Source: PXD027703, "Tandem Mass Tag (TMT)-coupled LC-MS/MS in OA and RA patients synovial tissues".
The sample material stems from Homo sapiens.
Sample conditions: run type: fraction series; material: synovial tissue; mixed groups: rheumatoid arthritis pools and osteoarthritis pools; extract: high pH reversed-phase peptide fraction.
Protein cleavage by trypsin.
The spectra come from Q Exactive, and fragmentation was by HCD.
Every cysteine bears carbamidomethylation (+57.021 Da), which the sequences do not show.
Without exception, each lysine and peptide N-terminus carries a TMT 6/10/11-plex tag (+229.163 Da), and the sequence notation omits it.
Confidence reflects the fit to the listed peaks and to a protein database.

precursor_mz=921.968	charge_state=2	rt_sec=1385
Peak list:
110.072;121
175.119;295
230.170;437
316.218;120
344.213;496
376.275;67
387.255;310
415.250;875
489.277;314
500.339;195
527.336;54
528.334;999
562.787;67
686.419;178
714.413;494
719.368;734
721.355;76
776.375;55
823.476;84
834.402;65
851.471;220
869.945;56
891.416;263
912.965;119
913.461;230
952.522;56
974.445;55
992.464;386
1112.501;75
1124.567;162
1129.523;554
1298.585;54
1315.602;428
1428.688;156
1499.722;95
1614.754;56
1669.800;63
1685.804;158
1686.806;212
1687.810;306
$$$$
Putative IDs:
1. NALWHTGDTESQVR: 99%
Formula: C76[13C]4H124N23[15N]O26; Calculated monoisotopic mass: 1841.9223 Da; Bonds covered: 11 of 13; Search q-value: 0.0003; Protein match: Cartilage oligomeric matrix protein (COMP, P49747); Protein positions: 652-665; Protein's organism: Homo sapiens; Precursor neutral mass: 1841.921 Da; Residues the ladder does not order: T9-E10, Q12-V13
Fragment annotation:
110.072,immonium H
175.119,y1
230.170,tag ion
316.218,a1
344.213,b1
387.255,a2
415.250,b2
489.277,y4
500.339,a3
528.334,b3
562.787,b8²⁺
686.419,a4
714.413,b4
719.368,y6
721.355,b11²⁺
776.375,b12-H2O²⁺
823.476,a5
834.402,y7
851.471,b5
891.416,y8
912.965,parent-H2O²⁺
913.461,parent-NH3²⁺
952.522,b6
974.445,y9-H2O
992.464,y9
1112.501,y10-NH3
1124.567,b8
1129.523,y10
1298.585,y11-NH3
1315.602,y11
1428.688,y12
1499.722,y13